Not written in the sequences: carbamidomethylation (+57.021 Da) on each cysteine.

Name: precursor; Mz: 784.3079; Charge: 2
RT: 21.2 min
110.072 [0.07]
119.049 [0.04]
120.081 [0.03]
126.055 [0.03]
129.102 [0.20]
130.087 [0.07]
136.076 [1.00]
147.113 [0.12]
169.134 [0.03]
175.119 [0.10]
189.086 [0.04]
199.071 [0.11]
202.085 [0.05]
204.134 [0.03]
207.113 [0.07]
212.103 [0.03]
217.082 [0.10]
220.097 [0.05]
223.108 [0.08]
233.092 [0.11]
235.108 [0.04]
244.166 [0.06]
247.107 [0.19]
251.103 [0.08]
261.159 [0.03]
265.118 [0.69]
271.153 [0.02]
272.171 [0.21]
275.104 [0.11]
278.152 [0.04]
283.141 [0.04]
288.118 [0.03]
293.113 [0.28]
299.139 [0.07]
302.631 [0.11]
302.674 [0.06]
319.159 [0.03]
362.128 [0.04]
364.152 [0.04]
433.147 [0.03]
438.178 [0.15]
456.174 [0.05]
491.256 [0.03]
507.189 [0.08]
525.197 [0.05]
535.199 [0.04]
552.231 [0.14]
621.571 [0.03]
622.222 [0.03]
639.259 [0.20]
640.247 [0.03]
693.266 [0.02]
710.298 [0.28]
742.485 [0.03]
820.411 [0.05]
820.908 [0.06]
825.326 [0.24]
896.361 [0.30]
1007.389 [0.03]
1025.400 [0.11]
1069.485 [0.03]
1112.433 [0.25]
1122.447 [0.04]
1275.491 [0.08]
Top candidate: EYYSEADASNCMK (confidence 0.99)
Monoisotopic mass: 1566.5967 Da
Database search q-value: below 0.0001
Protein match: calcium/calmodulin-dependent protein kinase (A0A068Y1E8)
Protein positions: 105-117
Residues the ladder does not order: E1-Y2
Fragment annotation: 147.11 = y1 | 278.15 = y2 | 438.18 = y3 | 552.23 = y4 | 639.26 = y5 | 710.30 = y6 | 825.33 = y7 | 896.36 = y8 | 1025.40 = y9 | 1112.43 = y10 | 1275.49 = y11 | 293.11 = b2 | 456.17 = b3 | 129.10 = y1-H2O | 130.09 = y1-NH3 | 535.20 = y4-NH3 | 693.27 = y6-NH3 | 1007.39 = y9-H2O | 275.10 = b2-H2O | 525.20 = b4-H2O | 265.12 = a2 | 189.09 = int(SE-CO) | 199.07 = int(SE-H2O) | 217.08 = int(SE) | 223.11 = int(YS-CO) | 233.09 = int(YS-H2O) | 251.10 = int(YS) | 288.12 = int(SEA) | 433.15 = int(ASNC) | 136.08 = immonium Y

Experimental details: Sample from Echinococcus multilocularis. Peptides were generated by digestion with trypsin. Fragment ions were generated by HCD.